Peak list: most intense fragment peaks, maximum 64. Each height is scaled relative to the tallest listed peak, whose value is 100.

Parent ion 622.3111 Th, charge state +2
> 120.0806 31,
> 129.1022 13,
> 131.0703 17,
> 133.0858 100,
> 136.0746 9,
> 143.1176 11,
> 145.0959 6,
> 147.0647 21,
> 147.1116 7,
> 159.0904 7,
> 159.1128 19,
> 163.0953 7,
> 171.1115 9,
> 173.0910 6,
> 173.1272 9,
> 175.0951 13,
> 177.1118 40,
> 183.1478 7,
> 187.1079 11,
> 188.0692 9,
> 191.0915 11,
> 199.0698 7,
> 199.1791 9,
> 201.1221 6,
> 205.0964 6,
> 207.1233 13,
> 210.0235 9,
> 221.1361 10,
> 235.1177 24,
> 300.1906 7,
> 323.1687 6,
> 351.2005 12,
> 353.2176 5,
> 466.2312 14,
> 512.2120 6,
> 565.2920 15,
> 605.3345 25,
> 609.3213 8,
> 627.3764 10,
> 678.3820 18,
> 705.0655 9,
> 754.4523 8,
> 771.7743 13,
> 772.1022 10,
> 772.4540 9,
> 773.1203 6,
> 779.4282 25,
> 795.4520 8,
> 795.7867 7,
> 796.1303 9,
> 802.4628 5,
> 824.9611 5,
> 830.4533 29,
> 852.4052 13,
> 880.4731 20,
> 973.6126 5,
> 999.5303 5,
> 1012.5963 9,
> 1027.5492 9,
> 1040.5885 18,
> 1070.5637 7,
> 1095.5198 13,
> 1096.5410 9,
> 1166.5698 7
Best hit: ESFTTLVDFGK, near certain, 99%
Mods: none
Monoisotopic mass: 1242.6132 Da
Mass error: -4.5 ppm
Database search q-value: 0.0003
Neutral mass: 1242.608 Da
Annotation:
> 120.0806 31 (immonium F),
> 129.1022 13 (y1-H2O),
> 131.0703 17 (?),
> 133.0858 100 (?),
> 136.0746 9 (?),
> 143.1176 11 (?),
> 145.0959 6 (?),
> 147.0647 21 (?),
> 147.1116 7 (y1),
> 159.0904 7 (?),
> 159.1128 19 (?),
> 163.0953 7 (?),
> 171.1115 9 (?),
> 173.0910 6 (?),
> 173.1272 9 (?),
> 175.0951 13 (?),
> 177.1118 40 (?),
> 183.1478 7 (?),
> 187.1079 11 (y2-NH3),
> 188.0692 9 (?),
> 191.0915 11 (?),
> 199.0698 7 (b2-H2O),
> 199.1791 9 (?),
> 201.1221 6 (?),
> 205.0964 6 (?),
> 207.1233 13 (?),
> 210.0235 9 (?),
> 221.1361 10 (?),
> 235.1177 24 (?),
> 300.1906 7 (?),
> 323.1687 6 (?),
> 351.2005 12 (y3),
> 353.2176 5 (?),
> 466.2312 14 (y4),
> 512.2120 6 (?),
> 565.2920 15 (y5),
> 605.3345 25 (?),
> 609.3213 8 (?),
> 627.3764 10 (?),
> 678.3820 18 (y6),
> 705.0655 9 (?),
> 754.4523 8 (?),
> 771.7743 13 (?),
> 772.1022 10 (?),
> 772.4540 9 (?),
> 773.1203 6 (?),
> 779.4282 25 (y7),
> 795.4520 8 (?),
> 795.7867 7 (?),
> 796.1303 9 (?),
> 802.4628 5 (?),
> 824.9611 5 (?),
> 830.4533 29 (?),
> 852.4052 13 (?),
> 880.4731 20 (y8),
> 973.6126 5 (?),
> 999.5303 5 (?),
> 1012.5963 9 (?),
> 1027.5492 9 (y9),
> 1040.5885 18 (?),
> 1070.5637 7 (?),
> 1095.5198 13 (?),
> 1096.5410 9 (?),
> 1166.5698 7 (?)

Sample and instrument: Protease for the digest: trypsin. Spectra were recorded on LTQ Orbitrap Elite using HCD fragmentation.